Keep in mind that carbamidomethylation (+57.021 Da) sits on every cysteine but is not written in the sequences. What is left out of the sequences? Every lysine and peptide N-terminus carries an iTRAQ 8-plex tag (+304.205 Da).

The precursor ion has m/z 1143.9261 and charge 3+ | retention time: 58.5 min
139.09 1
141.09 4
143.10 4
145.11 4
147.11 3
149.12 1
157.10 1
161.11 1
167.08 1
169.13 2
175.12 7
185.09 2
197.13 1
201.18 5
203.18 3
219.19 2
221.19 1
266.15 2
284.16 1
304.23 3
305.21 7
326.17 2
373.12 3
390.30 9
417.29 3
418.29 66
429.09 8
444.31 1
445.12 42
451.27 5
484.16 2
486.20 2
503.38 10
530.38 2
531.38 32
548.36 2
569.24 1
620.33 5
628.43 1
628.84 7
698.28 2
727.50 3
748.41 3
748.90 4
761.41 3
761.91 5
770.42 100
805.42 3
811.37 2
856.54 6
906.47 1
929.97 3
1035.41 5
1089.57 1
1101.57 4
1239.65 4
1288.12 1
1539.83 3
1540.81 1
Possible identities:
* LLPVEPCDLTEGFDPSVPPRTPQEYLR | 99%
Mods: only the fixed ones
Chemical formula: C147[13C]7H241N38[15N]O47S
Monoisotopic mass: 3428.7593 Da
Precursor error: -0.8 ppm
Explained intensity: 73%
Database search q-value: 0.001
Protein: Gem-associated protein 2 (Gemin2, Q9QZP1)
Ion assignments: 157.10 int PS-CO; 167.08 int PS-H2O; 169.13 int PV-CO; 175.12 y1+; 185.09 int PS; 197.13 int PV; 266.15 int PSV-H2O; 284.16 int PSV; 305.21 cleaved tag; 326.17 int PVE; 373.12 int PCD; 390.30 a1+; 418.29 b1+; 451.27 y3+; 486.20 int VEPC; 503.38 a2+; 531.38 b2+; 620.33 y10-NH3++; 628.43 b3+; 628.84 y10++; 698.28 int PVEPCD; 727.50 b4+; 761.41 y13-H2O++; 761.91 y13-NH3++; 770.42 y13++; 805.42 y6+; 856.54 b5+; 906.47 y7+; 929.97 y16++; 1101.57 y19++; 1239.65 y10-NH3+; 1539.83 y13+; 1540.81 y13+ 13C

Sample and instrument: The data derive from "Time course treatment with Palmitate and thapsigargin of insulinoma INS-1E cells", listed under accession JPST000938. Taxon: Rattus rattus. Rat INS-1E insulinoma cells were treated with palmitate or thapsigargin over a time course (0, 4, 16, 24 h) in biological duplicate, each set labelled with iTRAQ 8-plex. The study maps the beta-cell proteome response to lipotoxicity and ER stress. Sample details: material: INS-1E insulinoma cells; strain: INS-1E. Enzymatic digestion was performed using trypsin. Spectra were acquired by HCD fragmentation; the instrument was LTQ Orbitrap Velos.